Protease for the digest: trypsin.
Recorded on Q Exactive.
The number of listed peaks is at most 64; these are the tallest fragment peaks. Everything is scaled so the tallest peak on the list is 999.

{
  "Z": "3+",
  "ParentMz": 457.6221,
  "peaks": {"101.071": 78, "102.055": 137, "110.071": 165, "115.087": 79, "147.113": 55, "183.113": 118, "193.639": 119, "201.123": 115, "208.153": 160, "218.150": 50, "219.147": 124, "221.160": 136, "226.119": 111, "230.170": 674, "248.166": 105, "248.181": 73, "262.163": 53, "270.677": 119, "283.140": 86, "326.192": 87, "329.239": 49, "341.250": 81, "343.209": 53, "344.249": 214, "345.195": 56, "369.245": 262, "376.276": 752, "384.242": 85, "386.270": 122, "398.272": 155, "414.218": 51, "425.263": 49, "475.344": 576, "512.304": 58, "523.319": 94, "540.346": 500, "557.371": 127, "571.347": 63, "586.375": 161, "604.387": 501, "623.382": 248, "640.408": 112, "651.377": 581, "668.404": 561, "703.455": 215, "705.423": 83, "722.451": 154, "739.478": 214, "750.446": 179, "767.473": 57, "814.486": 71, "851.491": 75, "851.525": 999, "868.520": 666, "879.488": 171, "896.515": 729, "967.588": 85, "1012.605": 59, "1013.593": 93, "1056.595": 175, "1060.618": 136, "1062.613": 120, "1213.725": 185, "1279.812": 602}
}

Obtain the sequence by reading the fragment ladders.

Precursor record: m/z 457.6221 | charge 3+ | neutral mass 1369.844 Da.

From a start of water plus a proton (19.018), the y ions read from the C-terminal end:
y1 376.276: +357.258 = K(+229.16)
y2 475.344: +99.068 = V
y3 604.387: +129.043 = E
y4 703.455: +99.068 = V
Interval from the last y ion to the full peptide (MH+): 667.40 = residues left unassigned

b series, N-terminal end first, starting from the mass of a proton (1.007):
b1 386.270: +385.263 = R with the terminal +229.16
b3 540.346: +154.076 = possibly G + P
b4 668.404: +128.058 = Q
b5 767.473: +99.069 = V
b6 896.515: +129.042 = E
Whole peptide (MH+, less water) minus the last b ion: 456.33 = possibly K(+229.16) + V

These singly charged ions give only part of the sequence: (tmt)-R<154.076>QVEVK(tmt).

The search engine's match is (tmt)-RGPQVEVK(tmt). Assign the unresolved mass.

GP weighs 154.074, for the gap of 154.076.
The whole peptide comes to 1369.845 Da, against 1369.844 measured.

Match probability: 98%
What each peak is: 376.276: y1 | 475.344: y2 | 604.387: y3 | 703.455: y4 | 386.270: b1 | 193.639: b1++ | 540.346: b3 | 270.677: b3++ | 668.404: b4 | 767.473: b5 | 384.242: b5++ | 896.515: b6 | 586.375: y3-H2O | 814.486: y5-NH3 | 523.319: b3-NH3 | 262.163: b3-NH3++ | 651.377: b4-NH3 | 326.192: b4-NH3++ | 750.446: b5-NH3 | 879.488: b6-NH3 | 640.408: a4 | 739.478: a5 | 868.520: a6 | 226.119: internal PQ | 283.140: internal GPQ | 101.071: imm Q | 102.055: imm E | 230.170: whole tag